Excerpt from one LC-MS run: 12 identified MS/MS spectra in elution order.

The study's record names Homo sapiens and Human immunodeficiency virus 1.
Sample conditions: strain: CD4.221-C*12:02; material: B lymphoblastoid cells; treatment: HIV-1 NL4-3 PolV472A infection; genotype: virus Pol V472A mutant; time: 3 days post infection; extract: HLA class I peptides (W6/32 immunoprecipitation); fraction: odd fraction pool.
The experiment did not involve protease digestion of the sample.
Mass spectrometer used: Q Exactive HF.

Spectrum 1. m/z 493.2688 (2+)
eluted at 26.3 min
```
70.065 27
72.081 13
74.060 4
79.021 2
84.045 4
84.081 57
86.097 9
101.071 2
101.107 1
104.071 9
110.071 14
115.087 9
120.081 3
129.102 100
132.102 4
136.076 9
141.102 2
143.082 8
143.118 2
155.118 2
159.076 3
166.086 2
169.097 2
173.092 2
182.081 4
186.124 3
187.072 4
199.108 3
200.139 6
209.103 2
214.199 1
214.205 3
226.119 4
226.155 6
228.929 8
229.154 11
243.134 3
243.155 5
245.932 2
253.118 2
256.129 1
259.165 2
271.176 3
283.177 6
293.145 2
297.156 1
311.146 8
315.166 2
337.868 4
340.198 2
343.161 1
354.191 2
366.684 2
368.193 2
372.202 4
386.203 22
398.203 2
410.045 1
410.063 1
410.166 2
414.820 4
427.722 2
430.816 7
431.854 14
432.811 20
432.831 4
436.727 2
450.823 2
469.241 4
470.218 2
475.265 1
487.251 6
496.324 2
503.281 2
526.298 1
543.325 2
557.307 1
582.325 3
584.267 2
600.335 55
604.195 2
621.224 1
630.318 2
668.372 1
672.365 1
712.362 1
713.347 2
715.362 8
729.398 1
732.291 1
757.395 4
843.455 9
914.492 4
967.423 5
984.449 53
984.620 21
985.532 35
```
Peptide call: AAKDPGKGEL, 0.99
Fragment assignments: 70.07 -> imm P; 84.05 -> imm E-H2O; 84.08 -> imm K-NH3; 86.10 -> imm L/I; 101.11 -> imm K; 115.09 -> a2; 132.10 -> y1; 143.08 -> b2; 243.13 -> y2-H2O; 271.18 -> b3; 283.18 -> int. PGK; 315.17 -> int. AKD; 340.20 -> int. PGKG; 354.19 -> b8-H2O++; 368.19 -> b4-H2O; 386.20 -> b4; 398.20 -> int. KDPG; 427.72 -> b9++; 469.24 -> int. PGKGE; 503.28 -> y5; 582.33 -> y6-H2O; 600.34 -> y6; 668.37 -> b7; 715.36 -> y7; 843.46 -> y8; 914.49 -> y9; 985.53 -> p

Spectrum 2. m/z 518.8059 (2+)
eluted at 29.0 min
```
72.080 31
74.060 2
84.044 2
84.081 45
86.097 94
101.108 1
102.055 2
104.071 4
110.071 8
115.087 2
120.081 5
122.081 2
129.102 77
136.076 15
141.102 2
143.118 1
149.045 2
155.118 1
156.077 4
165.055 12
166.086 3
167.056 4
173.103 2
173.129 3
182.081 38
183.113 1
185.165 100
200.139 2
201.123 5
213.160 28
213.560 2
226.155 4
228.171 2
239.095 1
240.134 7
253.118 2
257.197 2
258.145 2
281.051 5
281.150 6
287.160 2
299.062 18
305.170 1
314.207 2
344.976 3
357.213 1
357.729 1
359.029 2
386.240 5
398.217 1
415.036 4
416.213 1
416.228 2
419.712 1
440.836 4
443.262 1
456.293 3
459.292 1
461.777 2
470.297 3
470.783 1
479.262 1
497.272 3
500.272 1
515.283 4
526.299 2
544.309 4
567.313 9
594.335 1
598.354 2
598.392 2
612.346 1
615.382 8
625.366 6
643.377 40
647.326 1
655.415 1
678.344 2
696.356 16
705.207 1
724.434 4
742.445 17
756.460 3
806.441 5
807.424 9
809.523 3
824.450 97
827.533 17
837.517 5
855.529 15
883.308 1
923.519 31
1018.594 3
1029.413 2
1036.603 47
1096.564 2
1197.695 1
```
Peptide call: IVKEKGTVY, 0.99
Fragment assignments: 72.08 -> imm V; 74.06 -> imm T; 84.04 -> imm E-H2O; 84.08 -> imm K-NH3; 86.10 -> imm L/I; 101.11 -> imm K; 102.06 -> imm E; 136.08 -> imm Y; 173.13 -> int. TV-CO; 182.08 -> y1; 183.11 -> int. TV-H2O; 185.17 -> a2; 201.12 -> int. TV; 213.16 -> b2; 228.17 -> int. VK; 240.13 -> int. KE-H2O; 258.15 -> int. KE; 281.15 -> y2; 357.21 -> int. VKE; 386.24 -> int. KEK; 416.21 -> int. EKGT; 443.26 -> int. KEKG; 470.30 -> b4; 567.31 -> y5; 598.39 -> b5; 655.42 -> b6; 678.34 -> y6-H2O; 696.36 -> y6; 756.46 -> b7; 806.44 -> y7-H2O; 807.42 -> y7-NH3; 824.45 -> y7; 827.53 -> a8; 837.52 -> b8-H2O; 855.53 -> b8; 923.52 -> y8; 1036.60 -> p

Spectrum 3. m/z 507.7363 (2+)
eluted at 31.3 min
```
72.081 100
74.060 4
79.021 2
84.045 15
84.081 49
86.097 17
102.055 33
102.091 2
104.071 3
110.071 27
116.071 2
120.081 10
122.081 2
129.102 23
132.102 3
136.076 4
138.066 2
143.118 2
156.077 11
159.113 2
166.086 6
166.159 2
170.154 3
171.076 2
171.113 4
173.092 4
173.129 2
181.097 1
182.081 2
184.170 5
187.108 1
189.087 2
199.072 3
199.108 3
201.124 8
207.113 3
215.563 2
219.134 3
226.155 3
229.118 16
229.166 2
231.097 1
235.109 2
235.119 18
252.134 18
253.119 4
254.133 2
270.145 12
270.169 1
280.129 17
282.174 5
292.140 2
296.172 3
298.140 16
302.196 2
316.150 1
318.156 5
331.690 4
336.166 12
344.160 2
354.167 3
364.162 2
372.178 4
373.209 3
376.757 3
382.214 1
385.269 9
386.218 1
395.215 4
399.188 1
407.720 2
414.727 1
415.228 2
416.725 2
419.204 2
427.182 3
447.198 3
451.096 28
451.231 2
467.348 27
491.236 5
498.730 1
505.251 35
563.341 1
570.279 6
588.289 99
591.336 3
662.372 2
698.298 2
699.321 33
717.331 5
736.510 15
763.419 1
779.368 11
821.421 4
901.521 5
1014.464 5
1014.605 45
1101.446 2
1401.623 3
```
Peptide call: (pyro)-QSVEPTHPH, 0.99
Fragment assignments: 72.08 -> imm V; 74.06 -> imm T; 84.05 -> a1; 102.06 -> imm E; 110.07 -> imm H; 138.07 -> y1-H2O; 156.08 -> y1; 171.08 -> a2; 199.07 -> b2; 235.12 -> y2-H2O; 270.15 -> a3; 280.13 -> b3-H2O; 298.14 -> b3; 316.15 -> int. SVE; 318.16 -> int. PTH-H2O; 336.17 -> int. PTH; 372.18 -> y3-H2O; 399.19 -> a4; 427.18 -> b4; 491.24 -> y4; 498.73 -> p-H2O++; 570.28 -> y5-H2O; 588.29 -> y5; 699.32 -> y6-H2O; 717.33 -> y6; 1014.46 -> p

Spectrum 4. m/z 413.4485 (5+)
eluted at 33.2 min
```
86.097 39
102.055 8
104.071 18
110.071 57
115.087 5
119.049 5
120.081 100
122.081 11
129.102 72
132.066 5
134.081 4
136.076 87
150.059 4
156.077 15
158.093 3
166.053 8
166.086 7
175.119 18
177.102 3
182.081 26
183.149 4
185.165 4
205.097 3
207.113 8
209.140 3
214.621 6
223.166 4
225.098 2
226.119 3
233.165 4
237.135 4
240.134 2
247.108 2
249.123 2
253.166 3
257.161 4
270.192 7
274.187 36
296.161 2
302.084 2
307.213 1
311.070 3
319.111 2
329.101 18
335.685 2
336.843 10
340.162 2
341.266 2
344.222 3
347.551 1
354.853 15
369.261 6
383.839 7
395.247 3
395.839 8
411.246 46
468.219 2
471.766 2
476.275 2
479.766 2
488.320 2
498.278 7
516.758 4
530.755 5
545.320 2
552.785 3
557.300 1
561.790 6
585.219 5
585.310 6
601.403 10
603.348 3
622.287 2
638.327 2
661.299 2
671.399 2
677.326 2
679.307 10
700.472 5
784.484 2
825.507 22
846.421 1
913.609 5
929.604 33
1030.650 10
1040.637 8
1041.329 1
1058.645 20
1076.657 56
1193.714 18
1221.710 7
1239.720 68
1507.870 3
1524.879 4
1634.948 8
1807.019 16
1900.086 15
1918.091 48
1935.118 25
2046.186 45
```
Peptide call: KKLRLFFRKFNSSHVR, 0.99
Fragment assignments: 86.10 -> imm L/I; 110.07 -> imm H; 120.08 -> imm F; 129.10 -> b2++; 158.09 -> y1-NH3; 175.12 -> y1; 257.16 -> y2-NH3; 274.19 -> y2; 411.25 -> y3; 498.28 -> y4; 557.30 -> y9-NH3++; 585.31 -> y5; 846.42 -> y7; 1807.02 -> y14; 1918.09 -> y15-NH3; 1935.12 -> y15

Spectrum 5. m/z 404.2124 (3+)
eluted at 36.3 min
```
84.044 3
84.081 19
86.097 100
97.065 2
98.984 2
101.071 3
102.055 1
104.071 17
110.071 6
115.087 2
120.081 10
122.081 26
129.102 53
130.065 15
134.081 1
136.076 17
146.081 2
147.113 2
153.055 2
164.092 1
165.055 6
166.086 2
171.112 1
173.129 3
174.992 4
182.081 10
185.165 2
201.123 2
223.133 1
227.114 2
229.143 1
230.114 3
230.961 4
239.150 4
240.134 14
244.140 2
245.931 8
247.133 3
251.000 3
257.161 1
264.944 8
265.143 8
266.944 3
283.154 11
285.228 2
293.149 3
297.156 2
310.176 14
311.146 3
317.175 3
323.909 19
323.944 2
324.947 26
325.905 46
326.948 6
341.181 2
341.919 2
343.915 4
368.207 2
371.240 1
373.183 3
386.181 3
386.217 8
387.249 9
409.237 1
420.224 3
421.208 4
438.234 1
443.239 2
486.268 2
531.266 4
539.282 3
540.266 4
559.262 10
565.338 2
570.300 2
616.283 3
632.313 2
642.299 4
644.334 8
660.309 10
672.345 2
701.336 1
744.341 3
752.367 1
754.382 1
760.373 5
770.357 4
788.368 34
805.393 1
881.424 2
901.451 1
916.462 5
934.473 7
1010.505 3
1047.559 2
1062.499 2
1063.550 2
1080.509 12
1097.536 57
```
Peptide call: ISREWTQKY, 0.99
Fragment assignments: 84.04 -> imm E-H2O; 84.08 -> imm K-NH3; 86.10 -> imm L/I; 101.07 -> imm Q; 102.06 -> imm E; 136.08 -> imm Y; 173.13 -> a2; 182.08 -> y1; 201.12 -> b2; 293.15 -> y2-NH3; 310.18 -> y2; 373.18 -> int. SRE; 420.22 -> y3-H2O; 421.21 -> y3-NH3; 438.23 -> y3; 486.27 -> b4; 539.28 -> y4; 540.27 -> y8-H2O++; 559.26 -> int. SREW; 672.35 -> b5; 901.45 -> b7; 1010.51 -> y7; 1080.51 -> y8-NH3; 1097.54 -> y8

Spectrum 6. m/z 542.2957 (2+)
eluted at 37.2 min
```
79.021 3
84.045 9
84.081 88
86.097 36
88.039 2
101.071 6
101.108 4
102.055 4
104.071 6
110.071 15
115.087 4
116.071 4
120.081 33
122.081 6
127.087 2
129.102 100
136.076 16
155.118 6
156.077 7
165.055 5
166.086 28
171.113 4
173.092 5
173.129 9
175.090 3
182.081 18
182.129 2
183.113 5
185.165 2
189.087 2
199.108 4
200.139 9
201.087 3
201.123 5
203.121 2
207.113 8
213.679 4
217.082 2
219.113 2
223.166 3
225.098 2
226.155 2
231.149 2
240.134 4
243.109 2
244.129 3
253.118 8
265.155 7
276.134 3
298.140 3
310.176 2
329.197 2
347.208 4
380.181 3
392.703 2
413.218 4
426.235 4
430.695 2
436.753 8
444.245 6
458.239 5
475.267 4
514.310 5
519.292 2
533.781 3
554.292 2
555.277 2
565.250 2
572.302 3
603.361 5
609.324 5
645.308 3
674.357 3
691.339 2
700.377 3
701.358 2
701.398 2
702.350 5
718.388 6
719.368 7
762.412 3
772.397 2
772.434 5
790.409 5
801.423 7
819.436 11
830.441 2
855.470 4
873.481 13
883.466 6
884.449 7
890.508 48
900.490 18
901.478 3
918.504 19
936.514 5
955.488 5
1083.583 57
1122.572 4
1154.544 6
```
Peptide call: KAFQKDTVF, 0.99
Fragment assignments: 84.05 -> imm Q-NH3; 84.08 -> imm K-NH3; 88.04 -> imm D; 101.07 -> imm Q; 101.11 -> a1; 120.08 -> imm F; 166.09 -> y1; 182.13 -> b2-H2O; 183.11 -> b2-NH3; 200.14 -> b2; 265.16 -> y2; 329.20 -> b3-H2O; 347.21 -> b3; 444.25 -> int. KDTV; 458.24 -> b4-NH3; 475.27 -> b4; 533.78 -> p-NH3++; 603.36 -> b5; 609.32 -> y5; 700.38 -> b6-H2O; 701.36 -> b6-NH3; 718.39 -> b6; 719.37 -> y6-H2O; 801.42 -> b7-H2O; 819.44 -> b7; 884.45 -> y7; 890.51 -> a8; 900.49 -> b8-H2O; 901.48 -> b8-NH3; 918.50 -> b8; 955.49 -> y8; 1083.58 -> p

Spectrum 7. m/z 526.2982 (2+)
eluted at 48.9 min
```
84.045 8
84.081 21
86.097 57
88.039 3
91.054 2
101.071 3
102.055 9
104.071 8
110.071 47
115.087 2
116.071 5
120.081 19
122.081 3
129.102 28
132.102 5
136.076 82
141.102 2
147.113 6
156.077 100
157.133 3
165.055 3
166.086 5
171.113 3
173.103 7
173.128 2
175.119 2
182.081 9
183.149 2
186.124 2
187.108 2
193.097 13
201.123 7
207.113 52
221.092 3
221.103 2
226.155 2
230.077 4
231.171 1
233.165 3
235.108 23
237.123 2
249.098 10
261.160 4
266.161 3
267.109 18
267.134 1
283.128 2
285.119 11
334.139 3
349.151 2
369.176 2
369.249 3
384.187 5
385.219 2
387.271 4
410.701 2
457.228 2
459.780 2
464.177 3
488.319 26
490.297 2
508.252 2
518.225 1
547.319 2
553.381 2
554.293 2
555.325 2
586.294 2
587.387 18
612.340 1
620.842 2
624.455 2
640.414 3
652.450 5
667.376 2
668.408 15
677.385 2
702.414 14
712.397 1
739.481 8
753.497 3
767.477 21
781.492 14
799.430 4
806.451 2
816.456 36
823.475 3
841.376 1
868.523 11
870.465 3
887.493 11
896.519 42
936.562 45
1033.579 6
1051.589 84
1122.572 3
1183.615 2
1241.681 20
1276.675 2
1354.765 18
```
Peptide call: DIRIGIVEH, 0.99
Fragment assignments: 84.05 -> imm E-H2O; 86.10 -> imm L/I; 88.04 -> a1; 102.06 -> imm E; 110.07 -> imm H; 156.08 -> y1; 201.12 -> a2; 267.11 -> y2-H2O; 285.12 -> y2; 384.19 -> y3; 385.22 -> b3; 459.78 -> y8-H2O++; 554.29 -> y5; 555.33 -> b5; 640.41 -> a6; 667.38 -> y6; 668.41 -> b6; 739.48 -> a7; 767.48 -> b7; 806.45 -> y7-NH3; 823.48 -> y7; 868.52 -> a8; 896.52 -> b8; 936.56 -> y8; 1051.59 -> p
Looks chimeric with: YANDVTRVL [z=2] - 132.10 -> y1; 231.17 -> y2; 235.11 -> b2; 349.15 -> b3; 387.27 -> y3; 464.18 -> b4; 488.32 -> y4; 587.39 -> y5; 702.41 -> y6; 816.46 -> y7; 887.49 -> y8

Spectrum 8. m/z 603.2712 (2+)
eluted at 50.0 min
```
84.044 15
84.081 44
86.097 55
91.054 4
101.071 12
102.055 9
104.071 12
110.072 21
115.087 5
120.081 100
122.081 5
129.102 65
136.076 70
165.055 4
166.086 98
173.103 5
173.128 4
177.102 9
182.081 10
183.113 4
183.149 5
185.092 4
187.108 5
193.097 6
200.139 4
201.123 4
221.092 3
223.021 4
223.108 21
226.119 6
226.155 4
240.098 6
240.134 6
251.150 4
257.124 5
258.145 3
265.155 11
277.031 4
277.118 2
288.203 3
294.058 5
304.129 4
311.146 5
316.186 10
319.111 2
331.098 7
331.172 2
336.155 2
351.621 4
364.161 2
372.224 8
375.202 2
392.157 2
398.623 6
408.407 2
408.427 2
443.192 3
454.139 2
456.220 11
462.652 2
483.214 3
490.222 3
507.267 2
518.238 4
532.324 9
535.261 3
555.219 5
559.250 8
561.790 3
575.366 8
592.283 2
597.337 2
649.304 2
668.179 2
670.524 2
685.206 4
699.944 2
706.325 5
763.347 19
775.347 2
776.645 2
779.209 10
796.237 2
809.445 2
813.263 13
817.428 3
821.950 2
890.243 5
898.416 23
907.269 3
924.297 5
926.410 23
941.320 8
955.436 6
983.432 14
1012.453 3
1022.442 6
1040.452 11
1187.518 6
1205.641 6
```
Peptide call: SSRGFGGGGYGGF, 0.99
Fragment assignments: 120.08 -> imm F; 136.08 -> imm Y; 166.09 -> y1; 223.11 -> y2; 331.17 -> b3; 443.19 -> y4; 483.21 -> b11-H2O++; 507.27 -> a5; 518.24 -> b5-NH3; 535.26 -> b5; 592.28 -> b6; 649.30 -> b7; 706.33 -> b8; 763.35 -> b9; 898.42 -> a10; 926.41 -> b10; 955.44 -> a11; 983.43 -> b11; 1012.45 -> a12; 1022.44 -> b12-H2O; 1040.45 -> b12

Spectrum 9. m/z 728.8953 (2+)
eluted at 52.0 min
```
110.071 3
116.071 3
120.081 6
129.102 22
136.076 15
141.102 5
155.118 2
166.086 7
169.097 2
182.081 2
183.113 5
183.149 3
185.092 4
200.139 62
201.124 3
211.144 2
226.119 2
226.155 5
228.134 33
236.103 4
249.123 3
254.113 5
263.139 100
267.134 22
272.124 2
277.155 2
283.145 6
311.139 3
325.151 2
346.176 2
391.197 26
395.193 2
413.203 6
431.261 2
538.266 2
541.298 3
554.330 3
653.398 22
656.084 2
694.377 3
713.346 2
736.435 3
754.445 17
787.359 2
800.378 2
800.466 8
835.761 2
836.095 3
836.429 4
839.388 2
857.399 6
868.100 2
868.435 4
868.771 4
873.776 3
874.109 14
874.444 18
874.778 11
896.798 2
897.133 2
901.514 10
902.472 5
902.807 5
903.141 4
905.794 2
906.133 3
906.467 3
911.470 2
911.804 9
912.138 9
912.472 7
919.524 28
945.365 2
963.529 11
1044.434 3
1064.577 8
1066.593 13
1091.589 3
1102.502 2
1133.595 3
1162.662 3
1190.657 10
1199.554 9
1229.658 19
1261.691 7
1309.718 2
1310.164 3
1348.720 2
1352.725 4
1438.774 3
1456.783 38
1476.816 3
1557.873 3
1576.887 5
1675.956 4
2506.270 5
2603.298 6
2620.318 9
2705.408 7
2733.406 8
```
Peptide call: NIYFPKKEAVTF, 0.99
Fragment assignments: 120.08 -> imm F; 136.08 -> imm Y; 166.09 -> y1; 200.14 -> a2; 228.13 -> b2; 249.12 -> y2-H2O; 267.13 -> y2; 391.20 -> b3; 538.27 -> b4; 554.33 -> int. PKKEA; 653.40 -> int. PKKEAV; 694.38 -> y6; 901.51 -> y8-H2O; 919.52 -> y8; 1066.59 -> y9; 1091.59 -> b9; 1162.66 -> a10; 1190.66 -> b10; 1229.66 -> y10; 1456.78 -> p

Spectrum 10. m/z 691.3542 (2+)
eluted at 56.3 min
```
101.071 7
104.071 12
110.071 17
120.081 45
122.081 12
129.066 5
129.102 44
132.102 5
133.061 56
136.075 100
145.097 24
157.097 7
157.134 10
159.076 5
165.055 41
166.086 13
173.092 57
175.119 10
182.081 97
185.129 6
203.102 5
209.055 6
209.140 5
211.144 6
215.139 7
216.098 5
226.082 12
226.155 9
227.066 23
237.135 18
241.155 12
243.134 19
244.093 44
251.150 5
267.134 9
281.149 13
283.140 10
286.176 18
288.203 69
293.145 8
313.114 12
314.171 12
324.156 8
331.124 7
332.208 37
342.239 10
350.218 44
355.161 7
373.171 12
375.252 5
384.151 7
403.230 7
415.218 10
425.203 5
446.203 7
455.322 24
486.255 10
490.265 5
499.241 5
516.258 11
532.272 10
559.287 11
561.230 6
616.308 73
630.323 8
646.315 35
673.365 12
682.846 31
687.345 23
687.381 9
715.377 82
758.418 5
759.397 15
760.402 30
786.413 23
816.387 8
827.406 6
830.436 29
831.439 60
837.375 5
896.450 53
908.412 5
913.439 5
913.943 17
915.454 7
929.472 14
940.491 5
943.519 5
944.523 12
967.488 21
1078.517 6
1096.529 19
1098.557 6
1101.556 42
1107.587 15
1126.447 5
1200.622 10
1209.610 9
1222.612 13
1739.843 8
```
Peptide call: TAIEAPKGEFGVY, 0.99
Fragment assignments: 120.08 -> imm F; 136.08 -> imm Y; 145.10 -> a2; 173.09 -> b2; 182.08 -> y1; 281.15 -> y2; 286.18 -> b3; 314.17 -> int. AIE; 415.22 -> b4; 486.26 -> b5; 559.29 -> int. PKGEF; 616.31 -> int. PKGEFG; 682.85 -> p-NH3++; 896.45 -> y8; 967.49 -> y9; 1078.52 -> y10-H2O; 1096.53 -> y10; 1101.56 -> b11; 1200.62 -> b12; 1209.61 -> y11

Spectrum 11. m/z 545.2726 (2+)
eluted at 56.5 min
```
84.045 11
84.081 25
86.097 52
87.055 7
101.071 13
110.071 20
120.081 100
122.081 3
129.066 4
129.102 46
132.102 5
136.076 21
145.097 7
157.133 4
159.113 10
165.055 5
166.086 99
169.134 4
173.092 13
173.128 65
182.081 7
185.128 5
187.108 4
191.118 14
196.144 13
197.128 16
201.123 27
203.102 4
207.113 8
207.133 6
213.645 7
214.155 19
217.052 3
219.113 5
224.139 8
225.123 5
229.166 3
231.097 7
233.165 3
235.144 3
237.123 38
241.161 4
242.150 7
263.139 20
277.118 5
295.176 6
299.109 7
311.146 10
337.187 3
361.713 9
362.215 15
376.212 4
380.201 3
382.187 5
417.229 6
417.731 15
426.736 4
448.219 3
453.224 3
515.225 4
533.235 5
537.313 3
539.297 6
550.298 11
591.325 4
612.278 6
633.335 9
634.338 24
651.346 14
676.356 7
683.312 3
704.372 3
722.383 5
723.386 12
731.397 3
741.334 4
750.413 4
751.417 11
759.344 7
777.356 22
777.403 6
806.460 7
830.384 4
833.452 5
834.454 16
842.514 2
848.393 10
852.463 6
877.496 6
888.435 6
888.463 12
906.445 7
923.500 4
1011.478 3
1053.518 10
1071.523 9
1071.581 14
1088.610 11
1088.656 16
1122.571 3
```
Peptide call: QIAPFHTEF, 0.99
Fragment assignments: 84.05 -> imm E-H2O; 86.10 -> imm L/I; 101.07 -> a1; 110.07 -> imm H; 120.08 -> imm F; 166.09 -> y1; 214.16 -> a2; 224.14 -> b2-H2O; 225.12 -> b2-NH3; 242.15 -> b2; 277.12 -> y2-H2O; 295.18 -> b3-H2O; 382.19 -> int. PFH; 453.22 -> int. APFH; 515.23 -> y4-H2O; 533.24 -> y4; 539.30 -> b5-H2O; 612.28 -> int. PFHTE; 676.36 -> b6-H2O; 759.34 -> y6-H2O; 777.36 -> y6; 777.40 -> b7-H2O; 830.38 -> y7-H2O; 848.39 -> y7; 906.45 -> b8-H2O

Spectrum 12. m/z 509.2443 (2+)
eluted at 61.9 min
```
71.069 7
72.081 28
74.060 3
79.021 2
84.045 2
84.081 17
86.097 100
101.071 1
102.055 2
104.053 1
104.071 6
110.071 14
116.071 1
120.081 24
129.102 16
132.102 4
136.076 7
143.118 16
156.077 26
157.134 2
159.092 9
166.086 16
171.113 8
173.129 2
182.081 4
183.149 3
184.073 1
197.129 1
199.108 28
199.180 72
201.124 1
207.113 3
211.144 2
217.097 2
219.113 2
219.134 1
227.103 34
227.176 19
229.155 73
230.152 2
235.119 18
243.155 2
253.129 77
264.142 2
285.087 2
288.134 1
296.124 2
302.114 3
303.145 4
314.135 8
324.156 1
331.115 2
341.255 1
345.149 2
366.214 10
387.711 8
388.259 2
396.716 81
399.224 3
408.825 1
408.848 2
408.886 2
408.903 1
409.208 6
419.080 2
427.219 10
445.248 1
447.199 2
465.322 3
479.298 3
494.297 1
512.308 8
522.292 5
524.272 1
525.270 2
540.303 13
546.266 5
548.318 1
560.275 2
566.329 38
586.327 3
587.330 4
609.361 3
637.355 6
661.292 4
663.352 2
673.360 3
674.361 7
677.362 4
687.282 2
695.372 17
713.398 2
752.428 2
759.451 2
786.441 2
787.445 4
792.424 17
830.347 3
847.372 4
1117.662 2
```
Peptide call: AVWDVGSHF, 0.90
Fragment assignments: 72.08 -> imm V; 110.07 -> imm H; 120.08 -> imm F; 143.12 -> a2; 159.09 -> imm W; 166.09 -> y1; 171.11 -> b2; 303.15 -> y2; 447.20 -> y4; 546.27 -> y5; 661.29 -> y6; 847.37 -> y7